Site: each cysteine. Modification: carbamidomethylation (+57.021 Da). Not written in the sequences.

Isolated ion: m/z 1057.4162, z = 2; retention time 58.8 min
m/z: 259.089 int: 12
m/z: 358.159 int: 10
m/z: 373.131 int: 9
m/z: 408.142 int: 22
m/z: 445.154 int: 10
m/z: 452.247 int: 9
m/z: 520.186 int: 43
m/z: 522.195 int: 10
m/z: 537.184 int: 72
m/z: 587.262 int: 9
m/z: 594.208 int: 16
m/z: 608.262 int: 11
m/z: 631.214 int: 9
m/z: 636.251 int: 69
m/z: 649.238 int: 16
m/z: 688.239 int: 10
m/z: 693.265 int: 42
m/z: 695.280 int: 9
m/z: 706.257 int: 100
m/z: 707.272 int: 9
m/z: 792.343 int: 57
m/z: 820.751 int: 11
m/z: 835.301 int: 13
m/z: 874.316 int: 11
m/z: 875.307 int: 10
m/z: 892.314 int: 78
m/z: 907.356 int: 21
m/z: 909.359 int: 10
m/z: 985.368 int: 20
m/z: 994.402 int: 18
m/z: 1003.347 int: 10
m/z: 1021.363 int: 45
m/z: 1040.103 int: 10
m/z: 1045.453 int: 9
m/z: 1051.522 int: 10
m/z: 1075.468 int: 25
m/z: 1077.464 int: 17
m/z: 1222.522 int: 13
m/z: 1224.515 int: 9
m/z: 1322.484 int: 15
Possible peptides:
#1 DYEEVGVDSVEGEGEGEGEE (confidence 99%)
Modified residues: none
Chemical formula: C85H124N20O43
Theoretical neutral mass: 2112.8131 Da
Error: +2.2 ppm
Matched intensity: 79%
Cleavages seen: 13 of 19
Neutral mass: 2112.818 Da
Peptide ends: one end was not made by the enzyme
Residues whose order the peaks leave open: D1-E3, G16-E20
Fragment ions:
- y5+, 520.186
- y6+, 649.238
- y7+, 706.257
- y8+, 835.301
- y9+, 892.314
- y10+, 1021.363
- y13+, 1322.484
- b3+, 408.142
- b4+, 537.184
- b5+, 636.251
- b6+, 693.265
- b7+, 792.343
- b8+, 907.356
- b9+, 994.402
- b11+, 1222.522
- y2-H2O+, 259.089
- y4-H2O+, 445.154
- y6-H2O+, 631.214
- y7-H2O+, 688.239
- y9-H2O+, 874.316
- y10-H2O+, 1003.347
- b10-H2O+, 1075.468
- internal EEV, 358.159

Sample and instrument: Sampled organism(s): Adineta vaga. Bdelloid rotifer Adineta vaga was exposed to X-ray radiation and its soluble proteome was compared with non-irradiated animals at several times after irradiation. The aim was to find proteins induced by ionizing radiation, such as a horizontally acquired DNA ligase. Conditions of this sample: material: whole animal soluble protein extract. Digestion: trypsin. Source instrument: timsTOF Pro.